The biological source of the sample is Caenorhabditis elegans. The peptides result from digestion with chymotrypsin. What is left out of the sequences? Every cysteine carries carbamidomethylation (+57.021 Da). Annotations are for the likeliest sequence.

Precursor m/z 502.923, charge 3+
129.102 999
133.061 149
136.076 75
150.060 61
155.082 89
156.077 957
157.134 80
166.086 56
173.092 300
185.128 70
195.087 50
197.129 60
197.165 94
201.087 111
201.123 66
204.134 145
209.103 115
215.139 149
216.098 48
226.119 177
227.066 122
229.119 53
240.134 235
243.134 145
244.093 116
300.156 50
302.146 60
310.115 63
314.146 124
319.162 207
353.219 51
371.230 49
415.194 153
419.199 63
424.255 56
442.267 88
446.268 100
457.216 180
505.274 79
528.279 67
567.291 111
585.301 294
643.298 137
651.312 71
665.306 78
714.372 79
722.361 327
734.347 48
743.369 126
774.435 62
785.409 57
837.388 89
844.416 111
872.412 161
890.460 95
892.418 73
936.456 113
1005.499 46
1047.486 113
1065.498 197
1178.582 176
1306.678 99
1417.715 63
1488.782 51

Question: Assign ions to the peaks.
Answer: 156.077 y1, 722.361 y7, 173.092 a2, 585.301 y6, 1065.498 y10, 1178.582 y11, 415.194 y4, 215.139 internal LT, 243.134 internal IE, 314.146 y3, 209.103 y2-H2O, 936.456 y9, 1047.486 y10-H2O, 567.291 y6-H2O, 201.087 b2, 1306.678 y12, 837.388 y8, 442.267 b4, 528.279 y5, 201.123 internal EV-CO, 419.199 y8²⁺, 1417.715 y13-H2O, 310.115 internal DHG, 197.129 internal LT-H2O, 785.409 b7, 424.255 b4-H2O, 229.119 internal EV, 353.219 internal EKI-H2O, 195.087 internal HG, 371.230 internal EKI

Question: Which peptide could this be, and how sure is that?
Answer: AEKIEVDHGLTSAH (firm)

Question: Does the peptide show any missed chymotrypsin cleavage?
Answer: Missed sites: 1, after L10.